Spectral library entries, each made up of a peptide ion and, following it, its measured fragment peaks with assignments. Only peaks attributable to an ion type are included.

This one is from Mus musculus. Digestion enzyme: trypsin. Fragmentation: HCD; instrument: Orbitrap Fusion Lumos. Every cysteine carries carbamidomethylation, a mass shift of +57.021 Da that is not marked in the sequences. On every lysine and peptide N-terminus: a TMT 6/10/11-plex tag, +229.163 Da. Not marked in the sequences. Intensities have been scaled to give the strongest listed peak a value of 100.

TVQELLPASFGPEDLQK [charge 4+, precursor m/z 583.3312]
	1015.562,14 y7
	958.540,12 y6
	913.555,23 b6
	800.471,58 b5
	772.478,9 a5
	732.444,13 y4
	687.387,100 b4
	659.393,13 a4
	617.418,16 y3
	558.344,19 b3
	504.334,54 y2
	487.307,14 y2-17
	460.219,6 int. PASFG
	430.286,17 b2
	399.150,6 int. GPED
	376.276,48 y1
	342.130,12 int. PED
	331.218,6 b1
	284.124,5 int. GPE
	256.129,13 int. PAS
	244.157,4 y2-17(2+)
	238.118,8 int. PAS-18
	230.170,18 cleaved tag
	227.103,6 int. PE
	169.097,8 int. PA
Posterior probability: 0.99

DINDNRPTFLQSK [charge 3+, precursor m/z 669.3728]
	1049.618,42 y7
	952.567,8 y6
	940.466,20 b6-17
	851.518,16 y5
	831.461,26 y12(2+)
	801.396,11 b5
	704.449,24 y4
	687.350,100 b4
	663.699,10 parent-17(3+)
	660.385,100 y9(2+)
	651.871,8 y9-17(2+)
	591.366,32 y3
	574.339,9 y3-17
	572.323,21 b3
	479.251,14 b6(2+)
	463.307,33 y2
	458.280,16 b2
	430.286,9 a2
	376.275,21 y1
	345.197,41 b1
	230.170,51 cleaved tag
Posterior probability: 0.99

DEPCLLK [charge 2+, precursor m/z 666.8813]
	988.567,16 y6
	970.557,9 y6-18
	957.491,23 b6
	859.526,67 y5
	844.406,28 b5
	816.410,21 a5
	762.474,12 y4
	731.322,25 b4
	703.324,11 a4
	657.877,10 parent-18(2+)
	602.443,12 y3
	489.359,31 y2
	474.239,54 b2
	446.244,45 a2
	376.275,73 y1
	371.173,9 int. PCL
	345.197,52 b1
	230.170,100 cleaved tag
Posterior probability: 0.99

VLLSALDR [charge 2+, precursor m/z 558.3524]
	941.589,31 b7
	826.561,13 b6
	787.466,49 y7
	713.475,45 b5
	695.464,17 b5-18
	674.382,19 y6
	642.438,40 b4
	624.428,19 b4-18
	561.299,14 y5
	555.406,30 b3
	549.346,8 parent-18(2+)
	442.322,42 b2
	386.203,10 y3-17
	329.238,51 b1
	301.243,32 a1
	290.145,7 y2
	273.119,20 y2-17
	230.170,94 cleaved tag
	201.123,9 int. LS
	175.119,100 y1
	158.092,8 y1-17
Posterior probability: 0.99